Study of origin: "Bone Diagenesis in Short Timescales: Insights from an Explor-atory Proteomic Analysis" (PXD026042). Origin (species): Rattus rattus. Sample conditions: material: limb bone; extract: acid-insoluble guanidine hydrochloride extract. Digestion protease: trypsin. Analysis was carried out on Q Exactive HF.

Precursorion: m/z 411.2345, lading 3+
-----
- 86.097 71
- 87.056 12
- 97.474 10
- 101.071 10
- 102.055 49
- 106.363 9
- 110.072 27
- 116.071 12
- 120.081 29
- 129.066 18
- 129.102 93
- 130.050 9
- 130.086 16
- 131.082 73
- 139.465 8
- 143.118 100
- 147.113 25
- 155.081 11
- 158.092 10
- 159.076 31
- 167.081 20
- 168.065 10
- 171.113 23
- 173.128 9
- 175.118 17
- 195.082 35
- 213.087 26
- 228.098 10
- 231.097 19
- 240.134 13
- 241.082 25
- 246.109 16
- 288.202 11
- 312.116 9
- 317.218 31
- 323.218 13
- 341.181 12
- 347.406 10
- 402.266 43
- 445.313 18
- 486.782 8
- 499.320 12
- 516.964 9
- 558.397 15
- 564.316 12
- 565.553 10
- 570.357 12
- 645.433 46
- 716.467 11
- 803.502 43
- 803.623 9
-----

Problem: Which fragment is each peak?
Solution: y_1 +K at 147.113, y_3 +GL at 317.218, y_4 +K at 445.313, y_5 +L at 558.397, y_6 +S at 645.433, y_6++ at 323.218, y_7 +A at 716.467, y_8 +S at 803.502, y_1-H2O at 129.102, y_1-NH3 at 130.086, b_2-H2O at 241.082, b_3-H2O at 312.116, a_1 at 102.055, a_2 at 231.097, int. SAS-H2O at 228.098, int. SAS at 246.109, L/I immonium at 86.097

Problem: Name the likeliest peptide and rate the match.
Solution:
  EEAVSASLKGLK - 0.99

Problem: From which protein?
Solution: Lumican (Lum, P51886, Rattus norvegicus), residues 173 to 184.